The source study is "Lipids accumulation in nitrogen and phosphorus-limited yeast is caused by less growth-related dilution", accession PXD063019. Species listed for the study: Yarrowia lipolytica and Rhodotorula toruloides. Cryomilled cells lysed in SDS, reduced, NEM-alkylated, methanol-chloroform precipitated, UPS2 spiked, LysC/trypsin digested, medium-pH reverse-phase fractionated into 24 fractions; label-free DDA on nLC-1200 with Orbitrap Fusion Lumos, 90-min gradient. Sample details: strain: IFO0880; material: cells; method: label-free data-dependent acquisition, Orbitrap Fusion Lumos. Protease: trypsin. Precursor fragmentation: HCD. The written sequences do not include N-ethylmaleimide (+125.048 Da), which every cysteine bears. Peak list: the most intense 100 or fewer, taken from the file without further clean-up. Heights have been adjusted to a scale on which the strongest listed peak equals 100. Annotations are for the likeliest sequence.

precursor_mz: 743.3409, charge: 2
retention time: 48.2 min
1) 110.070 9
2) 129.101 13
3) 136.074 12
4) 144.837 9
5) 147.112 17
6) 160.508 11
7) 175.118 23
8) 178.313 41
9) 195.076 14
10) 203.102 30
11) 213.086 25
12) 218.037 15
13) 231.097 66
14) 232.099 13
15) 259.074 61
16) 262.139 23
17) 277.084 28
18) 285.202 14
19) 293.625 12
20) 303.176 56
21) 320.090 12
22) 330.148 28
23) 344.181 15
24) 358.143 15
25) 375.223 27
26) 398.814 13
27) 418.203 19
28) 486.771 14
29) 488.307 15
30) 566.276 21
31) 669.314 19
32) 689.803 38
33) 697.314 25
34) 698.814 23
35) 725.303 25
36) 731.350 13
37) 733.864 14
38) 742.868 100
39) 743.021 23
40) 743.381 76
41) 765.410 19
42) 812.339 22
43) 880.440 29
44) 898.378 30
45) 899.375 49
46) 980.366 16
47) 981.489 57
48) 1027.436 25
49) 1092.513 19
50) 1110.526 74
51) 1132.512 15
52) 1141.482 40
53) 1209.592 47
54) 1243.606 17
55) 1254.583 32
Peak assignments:
mz,ion
129.101,y1-H2O
136.074,imm Y
147.112,y1
213.086,b2-CH4SO
259.074,b2-H2O
262.139,y2
277.084,b2
358.143,b3-H2O
375.223,y3
488.307,y4
765.410,y6
880.440,y7
980.366,b8-H2O
981.489,y8
1092.513,y9-H2O
1110.526,y9
1209.592,y10
Putative peptide: EM(+15.99)VETDNYLLDK (prob. 99%)
Chemical formula: C63H100N14O25S
Error: -2.2 ppm
Matched intensity: 33%
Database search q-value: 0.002
Measured neutral mass: 1484.667 Da